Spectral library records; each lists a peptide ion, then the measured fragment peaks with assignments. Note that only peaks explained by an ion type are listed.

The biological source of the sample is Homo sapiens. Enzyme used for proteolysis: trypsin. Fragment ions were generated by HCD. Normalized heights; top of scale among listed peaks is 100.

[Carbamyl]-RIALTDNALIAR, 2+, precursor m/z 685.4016
158.092 : 1 [y1-NH3]
175.119 : 13 [y1]
185.128 : 1 [int. IA]
200.115 : 4 [b1]
229.129 : 4 [y2-NH3]
246.156 : 2 [y2]
296.172 : 5 [b2-NH3]
342.213 : 2 [y3-NH3]
367.208 : 4 [b3-NH3]
449.741 : 3 [b8++]
640.380 : 1 [y6-NH3]
657.406 : 22 [y6]
676.885 : 100 [p-NH3++]
696.363 : 6 [b6-NH3]
713.396 : 12 [b6]
772.425 : 4 [y7]
827.435 : 1 [b7]
873.476 : 12 [y8]
881.444 : 1 [b8-NH3]
898.469 : 8 [b8]
986.565 : 7 [y9]
994.523 : 3 [b9-NH3]
1011.563 : 6 [b9]
1057.603 : 6 [y10]
1124.642 : 4 [b10]
1170.681 : 8 [y11]
1178.645 : 1 [b11-NH3]
1195.669 : 3 [b11]
1196.663 : 3 [b11 M+1]
Estimated confidence: 99%